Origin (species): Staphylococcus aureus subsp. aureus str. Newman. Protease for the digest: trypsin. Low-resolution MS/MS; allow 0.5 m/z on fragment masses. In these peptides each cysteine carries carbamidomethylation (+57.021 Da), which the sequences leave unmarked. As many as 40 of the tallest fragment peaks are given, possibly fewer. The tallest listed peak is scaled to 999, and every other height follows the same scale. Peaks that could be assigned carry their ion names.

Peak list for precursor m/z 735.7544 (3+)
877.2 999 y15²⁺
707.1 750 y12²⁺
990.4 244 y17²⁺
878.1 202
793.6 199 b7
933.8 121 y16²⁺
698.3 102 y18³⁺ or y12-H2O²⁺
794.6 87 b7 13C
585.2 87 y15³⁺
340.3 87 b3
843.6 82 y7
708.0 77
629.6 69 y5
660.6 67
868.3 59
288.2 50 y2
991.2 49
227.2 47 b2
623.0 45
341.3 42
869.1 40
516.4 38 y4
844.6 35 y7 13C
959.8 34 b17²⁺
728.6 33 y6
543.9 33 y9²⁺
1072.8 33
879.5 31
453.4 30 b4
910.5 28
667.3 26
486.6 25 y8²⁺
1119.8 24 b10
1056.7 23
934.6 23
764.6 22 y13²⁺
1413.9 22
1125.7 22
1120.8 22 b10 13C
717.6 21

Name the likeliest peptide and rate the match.
1) ILLIPKDPNDDKDVIVEIR: firm, 99%

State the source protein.
Peptide chain release factor 1 (prfA, A6QIW2), residues 97 to 115.